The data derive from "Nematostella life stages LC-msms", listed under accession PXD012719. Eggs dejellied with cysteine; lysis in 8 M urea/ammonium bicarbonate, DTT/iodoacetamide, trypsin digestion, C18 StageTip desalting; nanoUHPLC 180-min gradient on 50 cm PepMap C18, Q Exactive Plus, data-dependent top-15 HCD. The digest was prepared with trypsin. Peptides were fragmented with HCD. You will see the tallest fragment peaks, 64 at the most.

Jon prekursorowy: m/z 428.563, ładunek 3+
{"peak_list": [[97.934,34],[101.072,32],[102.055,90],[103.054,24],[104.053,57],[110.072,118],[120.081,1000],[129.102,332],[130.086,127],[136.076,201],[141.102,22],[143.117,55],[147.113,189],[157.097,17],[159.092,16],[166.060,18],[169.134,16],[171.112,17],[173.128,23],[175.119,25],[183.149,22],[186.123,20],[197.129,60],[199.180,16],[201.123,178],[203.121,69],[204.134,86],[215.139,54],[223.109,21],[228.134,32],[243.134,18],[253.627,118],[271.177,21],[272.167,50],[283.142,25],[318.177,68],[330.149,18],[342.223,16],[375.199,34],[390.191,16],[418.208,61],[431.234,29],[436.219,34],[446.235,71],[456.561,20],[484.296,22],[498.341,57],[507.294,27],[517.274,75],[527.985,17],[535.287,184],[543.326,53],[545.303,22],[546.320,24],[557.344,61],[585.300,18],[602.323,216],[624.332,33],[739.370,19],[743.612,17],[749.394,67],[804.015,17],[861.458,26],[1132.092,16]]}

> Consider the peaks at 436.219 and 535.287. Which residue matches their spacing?
Gap: 99.068 | Match: valine (V) | Residue mass: 99.068

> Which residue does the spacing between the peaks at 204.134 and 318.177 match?
Measured gap 114.043 versus residue mass 114.043: a match to asparagine (N).

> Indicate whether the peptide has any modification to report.
None.

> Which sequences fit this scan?
KGYSVFGVQNGK
Confidence: very strong, 99%

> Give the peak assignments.
101.072  imm. Q
120.081  imm. F
129.102  y1-H2O
130.086  y1-NH3
136.076  imm. Y
147.113  y1
157.097  internal GV
186.123  b2
204.134  y2
228.134  internal VQ
318.177  y3
375.199  y7 2+
418.208  b4-H2O
436.219  b4
446.235  y4
507.294  a5
517.274  b5-H2O
535.287  b5
545.303  y5
585.300  y6-NH3
602.323  y6
739.370  b7
749.394  y7

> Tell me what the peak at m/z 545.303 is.
m/z: 545.303 | Ion: y5 | Description: the last 5 residues (VQNGK), charge 1+

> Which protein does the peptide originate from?
WSC domain-containing protein (NEMVEDRAFT_v1g217904, A7SV14), residues 52 to 63.

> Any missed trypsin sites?
The peptide has 1, after K1.